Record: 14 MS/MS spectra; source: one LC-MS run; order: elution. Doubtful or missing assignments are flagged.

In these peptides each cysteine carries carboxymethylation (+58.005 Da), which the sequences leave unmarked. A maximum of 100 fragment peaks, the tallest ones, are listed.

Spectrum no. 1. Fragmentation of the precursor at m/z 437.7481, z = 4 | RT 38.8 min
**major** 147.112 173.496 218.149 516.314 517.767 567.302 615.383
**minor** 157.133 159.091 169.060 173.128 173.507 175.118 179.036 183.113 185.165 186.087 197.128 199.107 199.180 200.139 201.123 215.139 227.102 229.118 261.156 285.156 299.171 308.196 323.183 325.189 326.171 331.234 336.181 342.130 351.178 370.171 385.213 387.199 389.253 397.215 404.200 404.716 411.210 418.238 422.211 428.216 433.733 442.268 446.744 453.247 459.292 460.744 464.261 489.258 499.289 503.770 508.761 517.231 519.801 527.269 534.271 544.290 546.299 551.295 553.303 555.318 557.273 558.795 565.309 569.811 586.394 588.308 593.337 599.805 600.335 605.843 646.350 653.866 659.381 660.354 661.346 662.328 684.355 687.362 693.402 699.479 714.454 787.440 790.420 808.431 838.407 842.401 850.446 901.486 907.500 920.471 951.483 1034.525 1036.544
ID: GGVHLTKDPEVVGQLAK
Probability: 99%
PTMs: none
Error: +0.3 ppm
Cleavages seen: 13 of 16
Identified fragments:
y1 147.112
y2 218.149
y3 331.234
y4 459.292
y5 516.314
y6 615.383
y6²⁺ 308.196
y7 714.454
b4 351.178
b5 464.261
b6 565.309
b7 693.402
b8 808.431
b8²⁺ 404.716
b9²⁺ 453.247
b10 1034.525
b10²⁺ 517.767
b11²⁺ 567.302
y2-H2O 200.139
y2-NH3 201.123
y4-NH3 442.268
y5-NH3 499.289
b8-H2O 790.420
b10-H2O²⁺ 508.761
a4 323.183
internal GQ 186.087
internal LT-H2O 197.128
internal PE-CO 199.107
internal LT 215.139
internal PE 227.102
internal EV 229.118
internal VGQ 285.156
internal GQL 299.171
internal PEV 326.171
internal DPE 342.130

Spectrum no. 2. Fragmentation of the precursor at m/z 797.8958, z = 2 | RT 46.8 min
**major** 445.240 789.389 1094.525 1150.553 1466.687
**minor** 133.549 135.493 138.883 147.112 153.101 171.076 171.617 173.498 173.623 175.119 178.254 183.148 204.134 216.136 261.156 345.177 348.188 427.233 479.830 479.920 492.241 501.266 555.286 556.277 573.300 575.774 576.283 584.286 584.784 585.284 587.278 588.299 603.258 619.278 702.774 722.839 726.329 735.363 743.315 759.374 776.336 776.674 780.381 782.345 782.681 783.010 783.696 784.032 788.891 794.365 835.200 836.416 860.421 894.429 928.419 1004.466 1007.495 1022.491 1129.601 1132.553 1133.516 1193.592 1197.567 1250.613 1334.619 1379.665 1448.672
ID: KSEGVSFTWQPSGGK
Probability: 99%
PTMs: none
Error: -1.0 ppm
Cleavages seen: 14 of 14
Identified fragments:
y1 147.112
y2 204.134
y3 261.156
y4 348.188
y5 445.240
y6 573.300
y7 759.374
y8 860.421
y9 1007.495
y10 1094.525
y11 1193.592
y12 1250.613
y13 1379.665
y14 1466.687
b2 216.136
b3 345.177
b5 501.266
b6 588.299
b7 735.363
b8 836.416
b9 1022.491
b10 1150.553
b10²⁺ 575.774
b12 1334.619
b14 1448.672
y5-H2O 427.233
y6-H2O 555.286
y6-NH3 556.277
b10-H2O 1132.553
b10-NH3 1133.516
precursor-H2O²⁺ 788.891
precursor-NH3²⁺ 789.389

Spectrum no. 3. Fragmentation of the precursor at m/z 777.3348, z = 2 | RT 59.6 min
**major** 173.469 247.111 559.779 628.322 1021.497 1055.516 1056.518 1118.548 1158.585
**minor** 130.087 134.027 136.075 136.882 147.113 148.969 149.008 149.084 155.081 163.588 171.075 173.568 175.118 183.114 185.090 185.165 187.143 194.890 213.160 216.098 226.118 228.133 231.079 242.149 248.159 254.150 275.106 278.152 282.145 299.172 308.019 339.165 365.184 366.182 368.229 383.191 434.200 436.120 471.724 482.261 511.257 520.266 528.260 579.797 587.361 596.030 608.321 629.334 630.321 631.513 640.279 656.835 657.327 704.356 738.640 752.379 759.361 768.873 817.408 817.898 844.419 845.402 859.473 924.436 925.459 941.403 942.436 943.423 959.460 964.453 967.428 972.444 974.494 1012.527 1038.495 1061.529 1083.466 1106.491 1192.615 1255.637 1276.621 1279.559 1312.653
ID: CICPPGYSLQNDK
Probability: 99%
PTMs: only the fixed ones
Error: +0.8 ppm
Cleavages seen: 6 of 12
Identified fragments:
y1 147.113
y6 704.356
y8 924.436
y9 1021.497
y10 1118.548
y10²⁺ 559.779
y11 1279.559
y11²⁺ 640.279
b2 275.106
b3 436.120
y1-NH3 130.087
a1 134.027
a2 247.111
imm Y 136.075

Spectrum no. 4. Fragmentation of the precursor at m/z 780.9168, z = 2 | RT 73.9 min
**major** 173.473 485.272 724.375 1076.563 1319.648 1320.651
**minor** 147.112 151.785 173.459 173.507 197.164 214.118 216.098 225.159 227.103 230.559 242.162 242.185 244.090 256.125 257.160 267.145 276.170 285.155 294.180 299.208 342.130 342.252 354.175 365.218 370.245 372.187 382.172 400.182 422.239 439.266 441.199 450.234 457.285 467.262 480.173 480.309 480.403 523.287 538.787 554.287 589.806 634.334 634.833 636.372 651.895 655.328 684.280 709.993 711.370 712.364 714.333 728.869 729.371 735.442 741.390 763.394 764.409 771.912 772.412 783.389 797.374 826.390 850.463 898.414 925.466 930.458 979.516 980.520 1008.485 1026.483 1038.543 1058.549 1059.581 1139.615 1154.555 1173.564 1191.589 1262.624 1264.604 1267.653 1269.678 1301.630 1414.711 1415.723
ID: LKGADPEDVITGAFK
Probability: 99%
PTMs: none
Error: -0.3 ppm
Cleavages seen: 14 of 14
Identified fragments:
y1 147.112
y2 294.180
y3 365.218
y4 422.239
y5 523.287
y6 636.372
y7 735.442
y8 850.463
y9 979.516
y10 1076.563
y10²⁺ 538.787
y11 1191.589
y12 1262.624
y13 1319.648
y14²⁺ 724.375
b2 242.185
b3 299.208
b4 370.245
b5 485.272
b7 711.370
b8 826.390
b9 925.466
b10 1038.543
b13 1267.653
b13²⁺ 634.334
b14 1414.711
y2-H2O 276.170
y10-H2O 1058.549
y11-H2O 1173.564
y13-H2O 1301.630
b2-NH3 225.159
b5-H2O 467.262
b12-H2O²⁺ 589.806
a4 342.252
precursor-H2O²⁺ 771.912
precursor-NH3²⁺ 772.412
internal PE 227.103
internal GAD 244.090
internal KGA 257.160
internal DPE 342.130
internal KGAD 372.187
internal PEDV 441.199
internal PEDVIT 655.328
b13²⁺ 13C 634.833
y9 13C 980.520
y13 13C 1320.651
b14 13C 1415.723

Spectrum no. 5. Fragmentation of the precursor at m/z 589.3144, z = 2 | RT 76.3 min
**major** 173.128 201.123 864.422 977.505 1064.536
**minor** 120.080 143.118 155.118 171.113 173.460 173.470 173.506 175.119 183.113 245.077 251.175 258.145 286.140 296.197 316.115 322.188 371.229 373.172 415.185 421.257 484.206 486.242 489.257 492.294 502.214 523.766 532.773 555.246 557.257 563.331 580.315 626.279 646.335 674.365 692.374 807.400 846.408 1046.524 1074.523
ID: ISLGDEAAVFR
Probability: 99%
PTMs: none
Error: +0.3 ppm
Cleavages seen: 10 of 10
Identified fragments:
y1 175.119
y2 322.188
y3 421.257
y4 492.294
y5 563.331
y6 692.374
y7 807.400
y8 864.422
y9 977.505
y9²⁺ 489.257
y10 1064.536
y10²⁺ 532.773
b2 201.123
b4 371.229
y6-H2O 674.365
y8-H2O 846.408
y10-H2O 1046.524
y10-H2O²⁺ 523.766
b2-H2O 183.113
b3-H2O 296.197
a2 173.128
precursor-H2O²⁺ 580.315
internal LG-CO 143.118
internal LG 171.113
internal DE 245.077
internal SLG 258.145
internal LGD 286.140
internal DEA 316.115
internal SLGD 373.172
internal LGDE 415.185
imm F 120.080

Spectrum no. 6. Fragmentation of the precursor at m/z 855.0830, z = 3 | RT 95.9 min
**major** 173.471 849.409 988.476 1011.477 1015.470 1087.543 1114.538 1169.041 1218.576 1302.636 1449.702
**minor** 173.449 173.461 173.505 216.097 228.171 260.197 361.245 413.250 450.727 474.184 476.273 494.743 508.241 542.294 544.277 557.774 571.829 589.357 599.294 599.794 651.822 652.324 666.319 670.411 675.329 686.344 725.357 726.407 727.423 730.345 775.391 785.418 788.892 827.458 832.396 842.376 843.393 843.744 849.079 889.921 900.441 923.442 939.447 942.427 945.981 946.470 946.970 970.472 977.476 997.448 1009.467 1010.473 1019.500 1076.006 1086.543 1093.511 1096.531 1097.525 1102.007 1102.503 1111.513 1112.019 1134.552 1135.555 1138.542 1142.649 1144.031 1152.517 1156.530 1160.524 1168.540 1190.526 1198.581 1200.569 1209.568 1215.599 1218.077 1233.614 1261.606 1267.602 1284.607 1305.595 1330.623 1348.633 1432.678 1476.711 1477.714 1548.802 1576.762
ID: KVNAEGSVDDVFSQVCTHLDTLK
Probability: 99%
PTMs: only the fixed ones
Error: -0.0 ppm
Cleavages seen: 20 of 22
Identified fragments:
y2 260.197
y3 361.245
y4 476.273
y5 589.357
y6 726.407
y7 827.458
y8 988.476
y8²⁺ 494.743
y9 1087.543
y9²⁺ 544.277
y10 1215.599
y11 1302.636
y11²⁺ 651.822
y12 1449.702
y12²⁺ 725.357
y14²⁺ 832.396
y15²⁺ 889.921
y16²⁺ 939.447
y18²⁺ 1011.477
y19²⁺ 1076.006
y20²⁺ 1111.513
y21²⁺ 1168.540
y22²⁺ 1218.077
b2 228.171
b4 413.250
b5 542.294
b7 686.344
b8 785.418
b9 900.441
b9²⁺ 450.727
b10 1015.470
b10²⁺ 508.241
b11 1114.538
b11²⁺ 557.774
b12 1261.606
b13 1348.633
b14 1476.711
b20²⁺ 1102.007
b21²⁺ 1152.517
y8-H2O 970.472
y10-NH3 1198.581
y10-H2O²⁺ 599.294
y10-NH3²⁺ 599.794
y11-H2O 1284.607
y12-NH3 1432.678
y20-H2O²⁺ 1102.503
y22-NH3²⁺ 1209.568
b10-H2O 997.448
b11-H2O 1096.531
b11-NH3 1097.525
b13-H2O 1330.623
b13-NH3²⁺ 666.319
b14-NH3²⁺ 730.345
b21-NH3²⁺ 1144.031
b22-NH3²⁺ 1200.569
a11 1086.543
a12 1233.614
precursor-H2O³⁺ 849.079
precursor-NH3³⁺ 849.409
internal SQ 216.097
y11²⁺ 13C 652.324
y20²⁺ 13C 1112.019
y21²⁺ 13C 1169.041
y22²⁺ 13C 1218.576
b14 13C 1477.714

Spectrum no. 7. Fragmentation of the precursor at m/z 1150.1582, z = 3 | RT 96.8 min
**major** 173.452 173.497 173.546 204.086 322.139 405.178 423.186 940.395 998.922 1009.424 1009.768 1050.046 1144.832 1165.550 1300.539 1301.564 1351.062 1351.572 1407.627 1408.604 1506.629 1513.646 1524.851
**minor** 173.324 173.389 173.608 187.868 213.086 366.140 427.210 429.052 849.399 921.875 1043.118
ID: TGYTPDITGTACVDLNECNQAPKPCNFICK
Probability: 60%
Identified fragments:
y7 940.395
y22²⁺ 1300.539
y23²⁺ 1351.062
y26²⁺ 1513.646
y27³⁺ 1043.118
b3 322.139
b4 423.186
b8 849.399
b4-H2O 405.178
y23²⁺ 13C 1351.572

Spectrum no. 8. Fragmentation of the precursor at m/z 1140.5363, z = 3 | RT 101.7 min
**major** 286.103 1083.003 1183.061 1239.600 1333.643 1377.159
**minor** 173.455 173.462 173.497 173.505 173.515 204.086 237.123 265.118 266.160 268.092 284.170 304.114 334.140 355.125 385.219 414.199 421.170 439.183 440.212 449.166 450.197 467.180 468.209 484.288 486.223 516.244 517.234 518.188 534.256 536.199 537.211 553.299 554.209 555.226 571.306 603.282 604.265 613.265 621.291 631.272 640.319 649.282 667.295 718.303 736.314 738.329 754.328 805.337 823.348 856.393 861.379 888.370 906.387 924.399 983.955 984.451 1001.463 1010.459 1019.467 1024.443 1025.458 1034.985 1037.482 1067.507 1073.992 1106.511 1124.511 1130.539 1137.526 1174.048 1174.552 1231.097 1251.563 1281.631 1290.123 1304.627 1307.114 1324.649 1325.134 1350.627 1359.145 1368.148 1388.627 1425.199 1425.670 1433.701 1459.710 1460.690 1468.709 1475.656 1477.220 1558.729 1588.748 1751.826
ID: DSTYSLSSTLSLPTSQYLSHNLYSCEVTHK
Probability: 99%
PTMs: only the fixed ones
Error: -0.1 ppm
Cleavages seen: 21 of 29
Identified fragments:
y2 284.170
y3 385.219
y4 484.288
y7 861.379
y8 1024.443
y9 1137.526
y10 1251.563
y11 1388.627
y12 1475.656
y12²⁺ 738.329
y13 1588.748
y14 1751.826
y16²⁺ 983.955
y18²⁺ 1083.003
y20²⁺ 1183.061
y21²⁺ 1239.600
y22²⁺ 1290.123
y23²⁺ 1333.643
y24²⁺ 1377.159
y25²⁺ 1433.701
y26²⁺ 1477.220
b3 304.114
b4 467.180
b5 554.209
b6 667.295
b7 754.328
y2-H2O 266.160
y18-H2O²⁺ 1073.992
y19-H2O²⁺ 1130.539
y20-H2O²⁺ 1174.048
y20-NH3²⁺ 1174.552
y21-NH3²⁺ 1231.097
y23-H2O²⁺ 1324.649
y23-NH3²⁺ 1325.134
y24-H2O²⁺ 1368.148
y25-NH3²⁺ 1425.199
y26-NH3²⁺ 1468.709
b3-H2O 286.103
b4-H2O 449.166
b5-H2O 536.199
b6-H2O 649.282
b7-H2O 736.314
b8-H2O 823.348
b9-H2O 924.399
b10-H2O 1037.482
b11-H2O 1124.511
a4 439.183
internal TY-CO 237.123
internal TY 265.118
internal PTSQ 414.199
y16²⁺ 13C 984.451

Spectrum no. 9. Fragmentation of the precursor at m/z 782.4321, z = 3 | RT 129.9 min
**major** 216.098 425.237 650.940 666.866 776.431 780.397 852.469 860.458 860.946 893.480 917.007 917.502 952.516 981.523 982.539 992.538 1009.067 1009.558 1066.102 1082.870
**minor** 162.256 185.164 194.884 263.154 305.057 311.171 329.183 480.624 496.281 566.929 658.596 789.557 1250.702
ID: QSILAIQNEVEKVIQSYNIR
Probability: 90%
PTMs: none
Error: -0.3 ppm
Cleavages seen: 8 of 19
Identified fragments:
y6 780.397
y7 893.480
y8 992.538
y14²⁺ 860.458
y15²⁺ 917.007
y16²⁺ 952.516
y17²⁺ 1009.067
b2 216.098
b3 329.183
b3-H2O 311.171
b4-NH3 425.237
b5-NH3 496.281
precursor-H2O³⁺ 776.431
y15²⁺ 13C 917.502

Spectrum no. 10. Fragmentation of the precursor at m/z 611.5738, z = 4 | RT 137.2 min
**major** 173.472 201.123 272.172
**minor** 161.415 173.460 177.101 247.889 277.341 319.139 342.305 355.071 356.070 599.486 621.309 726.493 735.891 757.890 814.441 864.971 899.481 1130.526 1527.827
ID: DIGFNVAVLLTNLSEHVPHDPR
Probability: 60%
Identified fragments:
y2 272.172
y5 621.309
y13²⁺ 757.890
y14²⁺ 814.441
y16²⁺ 899.481
a2 201.123
internal GFN 319.139

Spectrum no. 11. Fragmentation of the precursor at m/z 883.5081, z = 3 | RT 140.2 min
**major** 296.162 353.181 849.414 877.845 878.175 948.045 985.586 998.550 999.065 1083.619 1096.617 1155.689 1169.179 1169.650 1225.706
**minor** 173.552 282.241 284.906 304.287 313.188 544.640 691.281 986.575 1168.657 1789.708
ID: QALGLGLTQLVEAAQGLGQLGEVVKR
Probability: 60%
Identified fragments:
y9 985.586
y11 1155.689
y18²⁺ 948.045
y21²⁺ 1083.619
b3 313.188
b3-NH3 296.162
b4-NH3 353.181
precursor-NH3³⁺ 877.845

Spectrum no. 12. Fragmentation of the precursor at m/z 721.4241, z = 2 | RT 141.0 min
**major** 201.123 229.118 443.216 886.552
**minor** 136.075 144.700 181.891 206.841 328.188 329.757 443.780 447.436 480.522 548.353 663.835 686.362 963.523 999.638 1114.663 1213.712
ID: DIVDIPQLFILR
Probability: 90%
PTMs: none
Error: -0.3 ppm
Cleavages seen: 5 of 11
Identified fragments:
y4 548.353
y7 886.552
y7²⁺ 443.780
y8 999.638
y9 1114.663
b2 229.118
b3 328.188
b4 443.216
a2 201.123

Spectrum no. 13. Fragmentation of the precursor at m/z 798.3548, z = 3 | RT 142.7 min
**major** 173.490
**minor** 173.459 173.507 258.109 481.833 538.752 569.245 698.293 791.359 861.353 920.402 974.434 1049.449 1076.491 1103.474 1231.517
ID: YQQELEEEIQELYENFCK
Probability: 90%
PTMs: only the fixed ones
Error: +0.4 ppm
Cleavages seen: 9 of 17
Identified fragments:
y4 569.245
y5 698.293
y6 861.353
y7 974.434
y8 1103.474
y9 1231.517
b6 791.359
b7 920.402
b8 1049.449

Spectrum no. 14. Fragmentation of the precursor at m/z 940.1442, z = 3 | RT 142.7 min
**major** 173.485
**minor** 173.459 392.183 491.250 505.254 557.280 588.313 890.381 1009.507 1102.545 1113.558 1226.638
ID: EVYVPSSIFQDDLVIPDIAEPGTWK
Probability: 60%
Identified fragments:
y10 1113.558
y10²⁺ 557.280
y11 1226.638
b3 392.183
b4 491.250
b5 588.313

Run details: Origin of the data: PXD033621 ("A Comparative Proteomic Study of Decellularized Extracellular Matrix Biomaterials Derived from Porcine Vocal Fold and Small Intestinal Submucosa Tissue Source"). Organism: Sus scrofa. The proteins underwent trypsin digestion. The data come from Orbitrap Fusion.